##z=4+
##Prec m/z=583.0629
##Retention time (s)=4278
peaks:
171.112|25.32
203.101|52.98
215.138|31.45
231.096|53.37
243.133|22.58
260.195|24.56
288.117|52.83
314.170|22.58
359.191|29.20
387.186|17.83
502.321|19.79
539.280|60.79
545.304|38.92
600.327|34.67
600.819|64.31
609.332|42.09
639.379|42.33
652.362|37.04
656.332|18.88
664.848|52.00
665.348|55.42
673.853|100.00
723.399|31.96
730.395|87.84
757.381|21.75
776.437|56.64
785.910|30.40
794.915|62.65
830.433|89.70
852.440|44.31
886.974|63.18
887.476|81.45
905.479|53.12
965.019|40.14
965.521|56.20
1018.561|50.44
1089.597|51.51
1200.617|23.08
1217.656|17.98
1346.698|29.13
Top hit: GLTEGVLAEIEQALEHHELIK 99%
PTMs: none; Chemical formula: C103H169N27O34; Calculated mass: 2328.2325 Da; Explained intensity: 95%; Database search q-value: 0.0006; Cleavage: one end was not made by the enzyme; Order not fixed by the main ion series: G1-L2, T3-E4, G5-V6, E18-L19, I20-K21
Fragment matches: 260.20 -> y(2)+ +IK | 502.32 -> y(4)+ +EL | 639.38 -> y(5)+ +H | 776.44 -> y(6)+ +H | 905.48 -> y(7)+ +E | 1018.56 -> y(8)+ +L | 1089.60 -> y(9)+ +A | 545.30 -> y(9)++ | 1217.66 -> y(10)+ +Q | 609.33 -> y(10)++ | 1346.70 -> y(11)+ +E | 673.85 -> y(11)++ | 730.40 -> y(12)++ +I | 794.92 -> y(13)++ +E | 830.43 -> y(14)++ +A | 886.97 -> y(15)++ +L | 965.02 -> y(17)++ +GV | 171.11 -> b(2)+ +GL | 887.48 -> y(7)-H2O+ | 600.33 -> y(10)-H2O++ | 600.82 -> y(10)-NH3++ | 664.85 -> y(11)-H2O++ | 785.91 -> y(13)-H2O++ | 539.28 -> b(6)-H2O+ | 652.36 -> b(7)-H2O+ | 723.40 -> b(8)-H2O+ | 852.44 -> b(9)-H2O+ | 965.52 -> b(10)-H2O+ | 203.10 -> internal TE-CO | 215.14 -> internal LT | 231.10 -> internal TE | 243.13 -> internal EI | 288.12 -> internal TEG | 314.17 -> internal LAE | 387.19 -> internal TEGV | 665.35 -> y(11)-H2O++ isotope

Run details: The proteins underwent trypsin digestion. Precursors were fragmented using HCD; instrument: Orbitrap Fusion Lumos.